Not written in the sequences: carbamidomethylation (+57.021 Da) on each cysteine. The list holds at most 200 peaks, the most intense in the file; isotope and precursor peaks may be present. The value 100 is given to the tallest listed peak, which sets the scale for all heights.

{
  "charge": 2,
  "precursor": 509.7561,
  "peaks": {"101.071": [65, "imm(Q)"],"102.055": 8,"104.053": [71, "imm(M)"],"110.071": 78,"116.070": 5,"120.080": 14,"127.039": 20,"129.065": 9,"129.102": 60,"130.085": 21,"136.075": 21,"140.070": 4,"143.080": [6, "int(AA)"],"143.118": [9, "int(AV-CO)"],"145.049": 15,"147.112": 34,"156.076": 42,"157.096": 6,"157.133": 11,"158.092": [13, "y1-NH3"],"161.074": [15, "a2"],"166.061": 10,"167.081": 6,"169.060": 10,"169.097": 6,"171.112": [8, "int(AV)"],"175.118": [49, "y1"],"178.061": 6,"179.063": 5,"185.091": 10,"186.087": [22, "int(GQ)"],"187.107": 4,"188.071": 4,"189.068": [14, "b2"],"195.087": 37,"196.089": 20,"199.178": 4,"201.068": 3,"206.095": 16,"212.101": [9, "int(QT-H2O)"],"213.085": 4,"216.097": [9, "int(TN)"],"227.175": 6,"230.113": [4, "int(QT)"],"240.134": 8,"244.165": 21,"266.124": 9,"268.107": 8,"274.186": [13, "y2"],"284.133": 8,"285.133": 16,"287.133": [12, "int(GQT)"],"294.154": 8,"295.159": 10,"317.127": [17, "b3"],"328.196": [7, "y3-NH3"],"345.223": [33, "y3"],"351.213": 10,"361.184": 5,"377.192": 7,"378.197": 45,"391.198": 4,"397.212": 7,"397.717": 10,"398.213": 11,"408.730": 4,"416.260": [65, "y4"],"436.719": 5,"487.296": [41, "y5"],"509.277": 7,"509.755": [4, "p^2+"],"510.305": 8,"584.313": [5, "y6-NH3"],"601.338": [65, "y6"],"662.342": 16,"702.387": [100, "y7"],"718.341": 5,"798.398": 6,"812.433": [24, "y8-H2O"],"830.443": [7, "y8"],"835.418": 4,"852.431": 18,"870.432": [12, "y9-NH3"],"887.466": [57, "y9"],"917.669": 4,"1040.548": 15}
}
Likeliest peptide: MGQTNAAAVR, probability 0.99
Mods: none
Theoretical neutral mass: 1017.5026 Da
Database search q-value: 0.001
Neutral mass: 1017.498 Da

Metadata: Digest: trypsin. These spectra were measured on Q Exactive. Multiply charged fragments may be listed at their singly charged m/z, since the data were charge-deconvoluted.